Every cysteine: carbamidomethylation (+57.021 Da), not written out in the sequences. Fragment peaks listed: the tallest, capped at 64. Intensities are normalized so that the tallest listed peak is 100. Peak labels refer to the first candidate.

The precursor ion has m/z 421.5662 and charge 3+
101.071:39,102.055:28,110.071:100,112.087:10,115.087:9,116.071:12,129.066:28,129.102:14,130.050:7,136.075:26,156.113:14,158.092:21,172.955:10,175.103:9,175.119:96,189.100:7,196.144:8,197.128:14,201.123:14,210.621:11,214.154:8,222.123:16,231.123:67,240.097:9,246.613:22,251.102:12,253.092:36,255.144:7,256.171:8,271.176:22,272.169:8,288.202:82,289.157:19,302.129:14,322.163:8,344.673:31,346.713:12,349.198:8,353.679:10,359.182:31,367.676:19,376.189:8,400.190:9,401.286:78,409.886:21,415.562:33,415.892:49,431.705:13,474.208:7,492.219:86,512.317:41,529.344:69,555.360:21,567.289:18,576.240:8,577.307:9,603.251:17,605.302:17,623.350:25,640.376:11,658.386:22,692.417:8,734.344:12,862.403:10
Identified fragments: 175.119: y1 +R, 288.202: y2 +L, 401.286: y3 +I, 529.344: y4 +Q, 658.386: y5 +E, 189.100: b3^2 +[Gln->pyro-Glu]-QKH, 492.219: b4 +D, 246.613: b4^2, 605.302: b5 +I, 734.344: b6 +E, 367.676: b6^2, 862.403: b7 +Q, 431.705: b7^2, 158.092: y1-NH3, 271.176: y2-NH3, 512.317: y4-NH3, 640.376: y5-H2O, 222.123: b2-H2O, 359.182: b3-H2O, 474.208: b4-H2O, 349.198: a3, 577.307: a5, 415.562: precursor-H2O^3, 415.892: precursor-NH3^3, 253.092: internal HD, 101.071: Q immonium, 102.055: E immonium, 110.071: H immonium, 112.087: R-NH3 immonium
Sequences that fit:
1) [Gln->pyro-Glu]-QKHDIEQILR - near certain, 99%
Share of listed intensity explained: 66%; Protein: BMA-MYO-3 (Bma-myo-3, A0A1P6BIP7); Protein's organism: Brugia malayi; Order taken from the database: Q1-H3

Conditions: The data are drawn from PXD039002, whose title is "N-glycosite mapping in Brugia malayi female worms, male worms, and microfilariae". The sample was sourced from Brugia malayi. Sample conditions: material: whole worms; time: adult male; treatment: PNGase F deglycosylation in 18O water; extract: total tryptic peptides (no enrichment). Protease used: trypsin. The instrument was Q Exactive.